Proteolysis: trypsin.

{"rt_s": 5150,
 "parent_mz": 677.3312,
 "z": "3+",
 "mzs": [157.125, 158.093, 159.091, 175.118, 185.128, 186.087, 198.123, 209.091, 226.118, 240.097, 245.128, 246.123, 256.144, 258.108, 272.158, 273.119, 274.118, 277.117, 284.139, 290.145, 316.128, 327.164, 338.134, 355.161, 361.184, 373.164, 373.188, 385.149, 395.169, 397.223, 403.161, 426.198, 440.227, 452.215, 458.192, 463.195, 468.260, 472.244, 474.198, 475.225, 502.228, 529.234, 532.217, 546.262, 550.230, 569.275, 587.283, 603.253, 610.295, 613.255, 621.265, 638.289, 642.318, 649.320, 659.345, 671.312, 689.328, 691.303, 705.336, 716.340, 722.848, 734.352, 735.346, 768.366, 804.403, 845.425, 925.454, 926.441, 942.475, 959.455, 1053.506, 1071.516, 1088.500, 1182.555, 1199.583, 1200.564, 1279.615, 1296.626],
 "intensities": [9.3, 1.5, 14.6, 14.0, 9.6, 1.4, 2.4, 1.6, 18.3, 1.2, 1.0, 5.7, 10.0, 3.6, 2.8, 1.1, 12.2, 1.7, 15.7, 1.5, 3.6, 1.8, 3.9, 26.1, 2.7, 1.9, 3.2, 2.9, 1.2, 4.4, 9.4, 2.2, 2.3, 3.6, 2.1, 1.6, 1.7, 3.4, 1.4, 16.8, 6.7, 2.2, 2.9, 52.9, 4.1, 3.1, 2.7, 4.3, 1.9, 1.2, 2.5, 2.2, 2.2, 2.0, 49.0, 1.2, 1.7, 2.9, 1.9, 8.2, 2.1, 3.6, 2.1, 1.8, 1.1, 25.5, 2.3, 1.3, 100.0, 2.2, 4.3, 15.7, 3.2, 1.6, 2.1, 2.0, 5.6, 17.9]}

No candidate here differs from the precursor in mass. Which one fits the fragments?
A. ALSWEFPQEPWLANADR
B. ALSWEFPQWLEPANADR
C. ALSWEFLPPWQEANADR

A; ALSWEFPQEPWLANADR.

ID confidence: 99%
Fragment matches:
158.093: y1-17
159.091: immonium W
175.118: y1
185.128: b2
186.087: internal AN
198.123: internal PQ-28
226.118: internal PQ
240.097: internal QE-18
245.128: internal FP
246.123: internal SW-28
256.144: internal PW-28
258.108: internal QE
272.158: b3
273.119: y2-17
274.118: internal SW
277.117: internal EF
284.139: internal PW
290.145: y2
316.128: internal WE
355.161: internal PQE
361.184: y3
373.188: internal FPQ
385.149: internal SWE-18
397.223: internal PWL
403.161: internal SWE
440.227: b4-18
452.215: internal PQEP
458.192: y4-17
463.195: internal WEF
468.260: internal PWLA
475.225: y4
502.228: internal EFPQ
529.234: y5-17
546.262: y5
550.230: internal SWEF
569.275: b5-18
587.283: b5
638.289: internal PQEPW
642.318: y6-17
659.345: y6
716.340: b6-18
734.352: b6
845.425: y7
925.454: y8-17
942.475: y8
959.455: b8
1053.506: y9-18
1071.516: y9
1088.500: b9
1182.555: y10-17
1199.583: y10
1279.615: y11-17
1296.626: y11